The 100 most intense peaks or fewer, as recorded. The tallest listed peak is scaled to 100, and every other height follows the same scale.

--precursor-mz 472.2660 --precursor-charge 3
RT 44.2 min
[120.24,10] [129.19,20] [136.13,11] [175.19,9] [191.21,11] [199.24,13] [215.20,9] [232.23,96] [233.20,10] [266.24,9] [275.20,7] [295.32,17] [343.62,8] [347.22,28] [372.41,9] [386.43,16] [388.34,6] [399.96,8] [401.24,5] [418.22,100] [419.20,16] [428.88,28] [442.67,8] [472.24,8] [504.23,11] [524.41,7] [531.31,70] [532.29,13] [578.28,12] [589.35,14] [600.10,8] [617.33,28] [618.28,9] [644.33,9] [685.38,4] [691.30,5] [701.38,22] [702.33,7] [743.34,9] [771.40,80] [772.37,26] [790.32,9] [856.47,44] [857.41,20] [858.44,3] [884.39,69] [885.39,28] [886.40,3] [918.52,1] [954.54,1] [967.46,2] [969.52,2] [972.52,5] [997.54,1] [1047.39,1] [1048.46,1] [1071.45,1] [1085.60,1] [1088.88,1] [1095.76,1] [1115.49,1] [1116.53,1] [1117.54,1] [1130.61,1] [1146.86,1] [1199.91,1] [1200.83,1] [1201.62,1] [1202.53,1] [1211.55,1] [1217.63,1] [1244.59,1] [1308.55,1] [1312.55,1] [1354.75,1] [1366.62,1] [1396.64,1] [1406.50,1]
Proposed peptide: AFRELPGLIADGR [firm]
Formula: C63H103N19O18; Calculated monoisotopic mass: 1413.7728 Da; Error: +2.3 ppm; Matched intensity: 70%; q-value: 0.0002; Precursor neutral mass: 1413.776 Da
Peak labels: y1 = 175.19, y2 = 232.23, y4 = 418.22, y5 = 531.31, y5++ = 266.24, y6 = 644.33, y7 = 701.38, y8++ = 399.96, b4 = 504.23, b5 = 617.33, b7 = 771.40, b7++ = 386.43, b8 = 884.39, b9 = 997.54, y2-NH3 = 215.20, y4-NH3 = 401.24, a5 = 589.35, y3 or a3 = 347.22, imm(F) = 120.24, y4 M+1 = 419.20, y5 M+1 = 532.29, b5 M+1 = 618.28, y7 M+1 = 702.33, b7 M+1 = 772.37, b8 M+1 = 885.39

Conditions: Proteins were subjected to digestion with trypsin. Fragment spectra were generated by HCD and measured on Orbitrap Fusion. Fragment m/z values are accurate only to about 0.5.